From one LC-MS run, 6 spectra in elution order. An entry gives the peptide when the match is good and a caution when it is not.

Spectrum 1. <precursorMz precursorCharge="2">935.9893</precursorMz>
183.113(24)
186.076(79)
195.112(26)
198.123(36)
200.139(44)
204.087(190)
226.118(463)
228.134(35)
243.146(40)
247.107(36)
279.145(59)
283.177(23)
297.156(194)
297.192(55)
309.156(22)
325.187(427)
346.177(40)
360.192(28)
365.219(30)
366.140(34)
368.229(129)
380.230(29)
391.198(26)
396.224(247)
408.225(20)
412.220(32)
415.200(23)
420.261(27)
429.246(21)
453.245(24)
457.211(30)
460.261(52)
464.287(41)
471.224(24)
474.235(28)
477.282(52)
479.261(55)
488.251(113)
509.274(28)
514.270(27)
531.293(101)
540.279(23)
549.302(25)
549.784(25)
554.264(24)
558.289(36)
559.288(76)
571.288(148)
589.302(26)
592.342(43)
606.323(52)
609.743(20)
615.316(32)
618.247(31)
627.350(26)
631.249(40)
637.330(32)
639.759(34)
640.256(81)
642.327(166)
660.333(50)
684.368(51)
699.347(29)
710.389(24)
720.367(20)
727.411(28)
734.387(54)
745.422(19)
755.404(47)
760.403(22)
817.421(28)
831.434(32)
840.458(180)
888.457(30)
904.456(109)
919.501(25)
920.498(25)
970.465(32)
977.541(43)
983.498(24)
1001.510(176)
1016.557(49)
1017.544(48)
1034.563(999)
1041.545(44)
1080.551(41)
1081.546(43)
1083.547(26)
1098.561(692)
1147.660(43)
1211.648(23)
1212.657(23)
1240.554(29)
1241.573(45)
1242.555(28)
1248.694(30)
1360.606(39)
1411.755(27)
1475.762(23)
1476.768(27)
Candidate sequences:
  APQVYTIPPPK(cam)EQM(ox)AK - 0.30
  APQVYTIPPPKE(cam)QM(ox)AK - 0.05
  something else - 0.65
Peak labels under the best match: y7 904.456, y8 1001.510, y9 1098.561, y9++ 549.784, y10 1211.648, y10++ 606.323, y12 1475.762, b3 297.156, b4 396.224, b5 559.288, b6 660.333, y2-H2O 200.139, y4-CH4SO 429.246, y5-CH4SO 558.289, y7-CH4SO 840.458, y8-H2O 983.498, y9-CH4SO 1034.563, y9-H2O 1080.551, y11-CH4SO 1248.694, y12-CH4SO 1411.755, b3-H2O 279.145, b6-H2O 642.327, b7-H2O 755.404, a4 368.229, a5 531.293, internal-PQV 325.187, internal-PPK(cam) 380.230, internal-QVY 391.198, internal-PK(cam)E 412.220, internal-PPPK(cam) 477.282, internal-PQVY 488.251, internal-PPK(cam)E 509.274, internal-PK(cam)EQ 540.279, internal-PQVYT 589.302, internal-PPK(cam)EQ 637.330, internal-PPPK(cam)EQ 734.387, y9-H2O iso1 1081.546, y10 iso1 1212.657, y12 iso1 1476.768

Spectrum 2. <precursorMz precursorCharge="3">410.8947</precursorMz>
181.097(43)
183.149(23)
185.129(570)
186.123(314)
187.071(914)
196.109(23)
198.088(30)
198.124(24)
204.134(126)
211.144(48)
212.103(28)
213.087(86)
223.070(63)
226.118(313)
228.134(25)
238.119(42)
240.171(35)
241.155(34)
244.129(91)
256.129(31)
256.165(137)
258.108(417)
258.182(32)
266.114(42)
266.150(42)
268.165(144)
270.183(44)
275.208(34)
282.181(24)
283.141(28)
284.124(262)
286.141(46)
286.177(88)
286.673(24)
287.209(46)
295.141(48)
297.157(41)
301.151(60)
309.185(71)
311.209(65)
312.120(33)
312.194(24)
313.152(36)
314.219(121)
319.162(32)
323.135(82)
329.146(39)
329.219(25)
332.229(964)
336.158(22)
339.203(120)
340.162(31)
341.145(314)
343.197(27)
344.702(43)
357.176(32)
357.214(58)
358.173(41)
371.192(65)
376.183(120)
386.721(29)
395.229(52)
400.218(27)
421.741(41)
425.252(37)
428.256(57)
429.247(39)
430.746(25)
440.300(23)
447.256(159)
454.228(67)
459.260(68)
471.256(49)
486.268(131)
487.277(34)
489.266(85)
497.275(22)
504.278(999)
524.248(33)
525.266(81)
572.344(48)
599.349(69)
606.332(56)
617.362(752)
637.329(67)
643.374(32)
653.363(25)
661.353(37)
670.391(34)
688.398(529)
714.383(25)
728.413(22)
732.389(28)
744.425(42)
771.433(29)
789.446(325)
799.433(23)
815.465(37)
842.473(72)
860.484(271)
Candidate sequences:
  DAALATALGDKK(cam) - 0.65
  DAALATALGDK(cam)K - 0.10
  something else - 0.25
Peak labels under the best match: y1 204.134, y2 332.229, y3 447.256, y4 504.278, y5 617.362, y5++ 309.185, y6 688.398, y6++ 344.702, y7 789.446, y7++ 395.229, y8 860.484, y8++ 430.746, b2 187.071, b3 258.108, b4 371.192, y1-H2O 186.123, y2-H2O 314.219, y3-H2O 429.247, y4-H2O 486.268, y4-NH3++ 244.129, y5-H2O 599.349, y6-H2O 670.391, y7-H2O 771.433, y8-H2O 842.473, y8-H2O++ 421.741, b6-H2O 525.266, a4 343.197, internal-AL 185.129, internal-AAL 256.165, internal-LAT-H2O 268.165, internal-LGD 286.141, internal-LAT 286.177, internal-GDK 301.151, internal-ALGD 357.176, internal-ALAT 357.214

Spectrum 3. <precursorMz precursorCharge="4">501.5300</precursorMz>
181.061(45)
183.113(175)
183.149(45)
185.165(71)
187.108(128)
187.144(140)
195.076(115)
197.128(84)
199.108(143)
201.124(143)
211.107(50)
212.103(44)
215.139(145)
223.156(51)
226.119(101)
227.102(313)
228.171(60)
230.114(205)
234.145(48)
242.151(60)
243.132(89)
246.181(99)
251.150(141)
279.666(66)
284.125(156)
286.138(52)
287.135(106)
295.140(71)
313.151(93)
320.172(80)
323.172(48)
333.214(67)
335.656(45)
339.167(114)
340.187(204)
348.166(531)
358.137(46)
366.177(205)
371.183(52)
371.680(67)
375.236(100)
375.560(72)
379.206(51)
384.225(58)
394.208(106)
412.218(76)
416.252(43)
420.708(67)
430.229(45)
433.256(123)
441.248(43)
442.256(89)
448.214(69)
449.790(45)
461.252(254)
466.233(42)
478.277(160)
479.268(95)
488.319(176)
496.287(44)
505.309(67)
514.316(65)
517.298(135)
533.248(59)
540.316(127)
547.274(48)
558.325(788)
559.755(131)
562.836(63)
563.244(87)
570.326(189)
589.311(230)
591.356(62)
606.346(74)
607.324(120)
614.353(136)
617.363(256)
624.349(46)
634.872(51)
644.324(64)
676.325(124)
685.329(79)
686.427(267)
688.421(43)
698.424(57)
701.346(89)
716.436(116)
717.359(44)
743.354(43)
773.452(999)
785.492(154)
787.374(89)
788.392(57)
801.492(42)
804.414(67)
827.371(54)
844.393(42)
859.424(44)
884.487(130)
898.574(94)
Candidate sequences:
  EVHLQQSGPELVKPGASVK - 0.99
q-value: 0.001
Peak labels: y2 246.181, y3 333.214, y6 558.325, y6++ 279.666, y7 686.427, y8 785.492, y9 898.574, y9++ 449.790, y10++ 514.316, y11++ 562.836, y11+++ 375.560, y12++ 591.356, y13++ 634.872, b3 366.177, b4 479.268, b5 607.324, y2-H2O 228.171, y6-H2O 540.316, y10-H2O++ 505.309, b2-H2O 211.107, b3-H2O 348.166, b4-H2O 461.252, b5-H2O 589.311, b6-H2O 717.359, b7-H2O 804.414, a2 201.124, internal-PGA 226.119, internal-GPE 284.125, internal-PGAS 313.151, internal-PEL 340.187, internal-PGASV 412.218, internal-VHLQ 478.277

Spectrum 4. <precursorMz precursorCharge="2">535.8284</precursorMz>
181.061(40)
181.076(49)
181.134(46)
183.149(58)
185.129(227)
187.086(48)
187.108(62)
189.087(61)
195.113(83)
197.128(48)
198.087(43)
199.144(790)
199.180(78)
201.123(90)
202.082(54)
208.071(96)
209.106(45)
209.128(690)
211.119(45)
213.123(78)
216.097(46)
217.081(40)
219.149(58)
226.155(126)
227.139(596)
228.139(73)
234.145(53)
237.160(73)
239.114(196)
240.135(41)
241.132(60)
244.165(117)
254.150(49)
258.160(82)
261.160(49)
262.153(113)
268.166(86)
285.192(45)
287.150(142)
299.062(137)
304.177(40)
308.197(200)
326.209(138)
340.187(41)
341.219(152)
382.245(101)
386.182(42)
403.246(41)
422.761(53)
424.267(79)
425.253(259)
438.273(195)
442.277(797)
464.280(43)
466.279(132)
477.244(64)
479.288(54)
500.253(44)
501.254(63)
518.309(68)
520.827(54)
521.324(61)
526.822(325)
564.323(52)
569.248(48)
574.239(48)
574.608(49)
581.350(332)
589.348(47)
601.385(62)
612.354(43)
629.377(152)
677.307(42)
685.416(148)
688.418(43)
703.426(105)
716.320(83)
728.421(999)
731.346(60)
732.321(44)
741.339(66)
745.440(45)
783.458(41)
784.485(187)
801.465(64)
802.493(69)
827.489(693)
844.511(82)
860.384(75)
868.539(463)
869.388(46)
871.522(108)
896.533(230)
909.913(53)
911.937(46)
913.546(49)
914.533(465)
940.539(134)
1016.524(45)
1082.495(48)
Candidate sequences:
  (+26)-ISVFRPGLR - 0.90
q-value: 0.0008
Source protein: Single-stranded DNA-binding protein, mitochondrial (SSBP1, Q04837)
Peak labels: y4 442.277, y6 745.440, y7 844.511, y7++ 422.761, y8++ 466.279, b2 227.139, b3 326.209, b5 629.377, b7 783.458, b8 896.533, y4-H2O 424.267, y4-NH3 425.253, y5-NH3 581.350, y6-NH3 728.421, y7-NH3 827.489, y8-H2O 913.546, y8-NH3 914.533, b2-H2O 209.128, b3-H2O 308.197, b5-NH3 612.354, a2 199.144, a5 601.385, a8 868.539, prec-H2O++ 526.822, internal-SV 187.108, internal-PGL 268.166, internal-FR 304.177, internal-VFR 403.246

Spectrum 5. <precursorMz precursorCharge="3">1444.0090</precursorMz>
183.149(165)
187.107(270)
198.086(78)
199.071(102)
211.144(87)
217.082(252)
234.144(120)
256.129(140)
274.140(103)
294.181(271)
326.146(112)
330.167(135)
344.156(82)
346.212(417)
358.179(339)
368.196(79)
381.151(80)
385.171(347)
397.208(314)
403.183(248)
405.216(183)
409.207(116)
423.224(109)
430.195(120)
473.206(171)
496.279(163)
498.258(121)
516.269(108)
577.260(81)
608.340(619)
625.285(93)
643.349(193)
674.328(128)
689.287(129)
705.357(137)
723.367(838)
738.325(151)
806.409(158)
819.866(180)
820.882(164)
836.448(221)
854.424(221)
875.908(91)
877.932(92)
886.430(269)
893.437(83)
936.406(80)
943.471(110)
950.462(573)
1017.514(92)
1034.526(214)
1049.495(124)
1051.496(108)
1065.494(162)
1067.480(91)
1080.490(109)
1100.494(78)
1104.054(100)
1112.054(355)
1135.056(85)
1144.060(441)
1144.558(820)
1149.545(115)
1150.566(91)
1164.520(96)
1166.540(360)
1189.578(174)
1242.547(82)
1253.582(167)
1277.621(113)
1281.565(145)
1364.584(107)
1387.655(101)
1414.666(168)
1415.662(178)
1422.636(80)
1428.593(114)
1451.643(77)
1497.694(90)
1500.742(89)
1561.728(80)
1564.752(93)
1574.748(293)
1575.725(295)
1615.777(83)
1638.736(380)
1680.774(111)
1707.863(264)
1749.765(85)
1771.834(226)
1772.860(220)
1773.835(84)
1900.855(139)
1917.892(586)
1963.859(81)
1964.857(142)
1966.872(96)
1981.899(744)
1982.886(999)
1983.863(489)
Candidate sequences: no confident match

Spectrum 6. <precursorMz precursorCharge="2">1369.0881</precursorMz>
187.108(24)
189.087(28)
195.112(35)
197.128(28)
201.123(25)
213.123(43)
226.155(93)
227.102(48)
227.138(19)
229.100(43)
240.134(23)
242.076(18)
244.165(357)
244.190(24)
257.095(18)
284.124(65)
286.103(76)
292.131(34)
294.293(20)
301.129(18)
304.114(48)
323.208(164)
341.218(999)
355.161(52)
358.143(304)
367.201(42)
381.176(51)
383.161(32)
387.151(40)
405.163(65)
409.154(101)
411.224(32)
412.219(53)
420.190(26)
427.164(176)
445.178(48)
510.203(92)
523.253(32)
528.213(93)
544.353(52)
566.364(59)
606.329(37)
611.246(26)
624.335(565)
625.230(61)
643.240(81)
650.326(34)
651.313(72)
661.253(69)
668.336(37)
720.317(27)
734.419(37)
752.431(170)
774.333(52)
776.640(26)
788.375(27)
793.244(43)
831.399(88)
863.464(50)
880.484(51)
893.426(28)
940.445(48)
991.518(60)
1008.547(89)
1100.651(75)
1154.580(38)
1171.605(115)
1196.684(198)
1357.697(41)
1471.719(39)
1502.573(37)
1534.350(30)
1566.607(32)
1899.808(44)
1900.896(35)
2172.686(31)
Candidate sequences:
  C(pyrocam)ITSTDIDDDM(ox)NWYQQKPGEPPK - 0.75
  something else - 0.25
Peak labels: y2 244.165, y3 341.218, y6 624.335, y7 752.431, y8 880.484, y9 1008.547, y10 1171.605, y11 1357.697, y12 1471.719, b2 257.095, b3 358.143, b4 445.178, b6 661.253, b7 774.333, y2-H2O 226.155, y2-NH3 227.138, y3-H2O 323.208, y6-H2O 606.329, y7-H2O 734.419, y8-NH3 863.464, y9-NH3 991.518, y10-NH3 1154.580, b4-H2O 427.164, b5-H2O 528.213, b6-H2O 643.240, b13-CH4SO 1502.573, a2 229.100, internal-TS 189.087, internal-PP 195.112, internal-EP 227.102, internal-PGE 284.124, internal-STD-H2O 286.103, internal-YQ 292.131, internal-NW 301.129, internal-STD 304.114, internal-PGEP 381.176, internal-TSTD 405.163, internal-KPGE 412.219, internal-YQQ 420.190

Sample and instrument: The sample was digested using trypsin. The instrument was Q Exactive, and the fragmentation method was HCD.